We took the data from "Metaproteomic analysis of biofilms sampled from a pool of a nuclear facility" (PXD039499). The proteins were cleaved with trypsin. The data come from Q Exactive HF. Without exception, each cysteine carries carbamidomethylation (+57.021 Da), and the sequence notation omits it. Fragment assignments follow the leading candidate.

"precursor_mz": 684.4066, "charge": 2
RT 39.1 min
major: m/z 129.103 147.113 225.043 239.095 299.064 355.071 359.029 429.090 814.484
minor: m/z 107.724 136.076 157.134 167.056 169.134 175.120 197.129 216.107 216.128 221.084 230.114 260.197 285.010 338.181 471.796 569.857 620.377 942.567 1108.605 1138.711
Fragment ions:
* 147.11 = y1+
* 260.20 = y2+
* 814.48 = y7+
* 942.57 = y8+
* 471.80 = y8++
* 1138.71 = y10+
* 569.86 = y10++
* 620.38 = y11++
* 230.11 = b3+
* 1108.61 = b11+
* 129.10 = y1-H2O+
Peptide: GATPVKPWLSAIK
Reliability: 99%
Next best: n/a
Formula: C65H106N16O16; Theoretical neutral mass: 1366.7973 Da; Backbone bonds with an ion: 6 of 12; Observed mass: 1366.799 Da